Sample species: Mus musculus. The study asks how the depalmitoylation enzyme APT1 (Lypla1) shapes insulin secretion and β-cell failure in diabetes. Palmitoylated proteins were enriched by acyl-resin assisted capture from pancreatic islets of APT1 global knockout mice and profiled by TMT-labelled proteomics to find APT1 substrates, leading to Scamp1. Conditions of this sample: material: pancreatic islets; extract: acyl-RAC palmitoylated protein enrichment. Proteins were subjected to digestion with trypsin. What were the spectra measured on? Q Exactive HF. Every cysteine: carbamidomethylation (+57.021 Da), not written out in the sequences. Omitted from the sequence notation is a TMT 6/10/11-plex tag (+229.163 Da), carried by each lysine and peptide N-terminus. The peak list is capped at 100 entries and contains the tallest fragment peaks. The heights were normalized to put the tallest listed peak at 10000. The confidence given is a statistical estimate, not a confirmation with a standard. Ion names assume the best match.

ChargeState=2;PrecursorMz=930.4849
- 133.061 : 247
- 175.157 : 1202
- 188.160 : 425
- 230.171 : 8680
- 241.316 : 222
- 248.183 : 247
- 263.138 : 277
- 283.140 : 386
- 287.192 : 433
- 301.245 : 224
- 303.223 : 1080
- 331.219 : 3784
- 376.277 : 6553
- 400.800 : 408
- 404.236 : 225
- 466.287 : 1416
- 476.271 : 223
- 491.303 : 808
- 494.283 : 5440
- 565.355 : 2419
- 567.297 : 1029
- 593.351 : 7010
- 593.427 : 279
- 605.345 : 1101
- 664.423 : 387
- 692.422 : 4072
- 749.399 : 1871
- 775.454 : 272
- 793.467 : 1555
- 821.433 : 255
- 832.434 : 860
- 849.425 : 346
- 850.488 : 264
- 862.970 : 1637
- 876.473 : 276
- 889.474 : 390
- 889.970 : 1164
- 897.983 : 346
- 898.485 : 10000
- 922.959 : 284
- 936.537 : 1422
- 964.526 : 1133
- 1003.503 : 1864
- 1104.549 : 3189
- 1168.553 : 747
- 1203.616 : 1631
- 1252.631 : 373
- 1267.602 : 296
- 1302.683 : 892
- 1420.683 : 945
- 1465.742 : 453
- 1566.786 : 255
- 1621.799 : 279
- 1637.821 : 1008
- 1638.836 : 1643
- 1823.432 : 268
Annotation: y1 +K = 376.277, y2 +D = 491.303, y3 +N = 605.345, y5 +GS = 749.399, y9 = 1168.553, b1 +T = 331.219, b2 +Y = 494.283, b3 +V = 593.351, b4 +V = 692.422, b5 +T = 793.467, b6 +G = 850.488, b7 +N = 964.526, y6-CH4SO = 832.434, y8-CH4SO = 1003.503, y9-CH4SO = 1104.549, y10-CH4SO = 1203.616, y11-CH4SO = 1302.683, y12-CH4SO = 1465.742, b2-H2O = 476.271, b5-H2O = 775.454, b12-CH4SO = 1420.683, a1 = 303.223, a2 = 466.287, a3 = 565.355, a4 = 664.423, a7 = 936.537, p-CH4SO++ = 898.485, int(YV) = 263.138, whole tag = 230.171
Call: TYVVTGNM(+15.99)GSNDK
Confidence: 99%
Elemental formula: C73[13C]8H132N18[15N]2O27S; Monoisotopic mass: 1858.9501 Da; Precursor error: +2.8 ppm; Explained intensity: 83%; Bond coverage: 11 of 12; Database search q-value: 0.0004; From protein: Desmoglein-1 (DSG1, Q02413); Taxon: Homo sapiens; Observed mass: 1858.955 Da; Residues whose order the peaks leave open: G9-S10